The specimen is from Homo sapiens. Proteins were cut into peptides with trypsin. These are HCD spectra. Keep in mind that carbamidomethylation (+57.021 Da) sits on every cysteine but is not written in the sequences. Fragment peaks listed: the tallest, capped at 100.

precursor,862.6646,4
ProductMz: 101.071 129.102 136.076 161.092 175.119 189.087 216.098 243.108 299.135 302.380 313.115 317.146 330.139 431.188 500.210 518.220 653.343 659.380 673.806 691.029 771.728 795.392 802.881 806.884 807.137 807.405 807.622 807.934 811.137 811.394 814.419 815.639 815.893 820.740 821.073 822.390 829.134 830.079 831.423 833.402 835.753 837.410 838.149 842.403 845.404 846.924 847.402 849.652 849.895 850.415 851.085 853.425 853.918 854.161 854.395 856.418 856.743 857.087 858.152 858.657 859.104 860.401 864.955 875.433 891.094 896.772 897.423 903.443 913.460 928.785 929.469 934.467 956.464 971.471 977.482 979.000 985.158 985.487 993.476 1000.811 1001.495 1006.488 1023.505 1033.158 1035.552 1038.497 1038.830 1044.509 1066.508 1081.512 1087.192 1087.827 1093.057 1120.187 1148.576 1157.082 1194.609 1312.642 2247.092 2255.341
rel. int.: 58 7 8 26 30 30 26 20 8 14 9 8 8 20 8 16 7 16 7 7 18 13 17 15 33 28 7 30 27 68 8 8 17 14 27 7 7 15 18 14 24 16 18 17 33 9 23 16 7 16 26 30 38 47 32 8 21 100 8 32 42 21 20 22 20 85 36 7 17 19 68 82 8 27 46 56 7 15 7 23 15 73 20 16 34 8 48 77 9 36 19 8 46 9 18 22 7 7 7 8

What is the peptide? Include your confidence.
TSQNSELNNM(+15.99)QDLVEDYKKKYEDEINKR 99%

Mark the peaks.
y1 175.119 | y5 659.380 | y7 903.443 | y8 1066.508 | y9 1194.609 | y13 2+ 864.955 | y14 2+ 929.469 | y15 2+ 979.000 | y16 2+ 1035.552 | y17 2+ 1093.057 | y18 2+ 1157.082 | y18 3+ 771.728 | y19 3+ 820.740 | y21 3+ 896.772 | y22 3+ 934.467 | y23 3+ 977.482 | y24 3+ 1006.488 | y25 3+ 1044.509 | y26 3+ 1087.192 | y26 4+ 815.639 | b2 189.087 | b3 317.146 | b4 431.188 | b5 518.220 | y10-NH3 2+ 653.343 | y18-NH3 2+ 1148.576 | b3-H2O 299.135 | b5-H2O 500.210 | a2 161.092 | parent-H2O 4+ 858.152 | internal-SQN 330.139 | imm(Q) 101.071 | imm(Y) 136.076 | y26 4+ iso1 815.893 | y19 3+ iso1 821.073